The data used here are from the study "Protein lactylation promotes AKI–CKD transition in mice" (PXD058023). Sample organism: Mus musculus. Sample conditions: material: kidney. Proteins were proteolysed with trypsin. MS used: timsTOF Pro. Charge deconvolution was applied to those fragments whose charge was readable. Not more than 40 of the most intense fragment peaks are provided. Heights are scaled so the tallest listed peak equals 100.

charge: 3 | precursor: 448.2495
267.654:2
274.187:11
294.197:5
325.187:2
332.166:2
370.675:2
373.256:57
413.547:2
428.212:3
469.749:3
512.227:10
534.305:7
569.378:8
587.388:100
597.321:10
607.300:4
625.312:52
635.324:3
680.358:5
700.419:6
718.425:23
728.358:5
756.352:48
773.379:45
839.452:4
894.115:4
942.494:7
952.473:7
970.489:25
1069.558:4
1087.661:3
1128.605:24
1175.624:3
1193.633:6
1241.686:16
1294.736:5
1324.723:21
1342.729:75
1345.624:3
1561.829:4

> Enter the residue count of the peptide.
The peptide is 10 residues long.

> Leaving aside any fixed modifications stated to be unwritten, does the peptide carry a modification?
Yes, the peptide carries carbamidomethylation on C4 and hydroxyisobutyrylation on K7.

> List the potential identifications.
TLHC(+57.02)LMK(+86.04)VVR
Chance of being right: 0.90

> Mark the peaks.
{"274.187": "y2", "294.197": "y4 2+", "373.256": "y3", "512.227": "b4", "569.378": "y4-H2O", "587.388": "y4", "597.321": "a5", "607.300": "b5-H2O", "625.312": "b5", "718.425": "y5", "728.358": "a6", "756.352": "b6", "942.494": "a7", "952.473": "b7-H2O", "970.489": "b7", "1069.558": "b8", "1128.605": "y8", "1241.686": "y9", "1342.729": "p"}

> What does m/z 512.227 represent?
That peak, m/z 512.227, is b4: the first 4 residues (TLHC), charge 1+.

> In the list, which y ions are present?
y2, y3, y4, y5, y8 and y9.

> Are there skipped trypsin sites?
None present.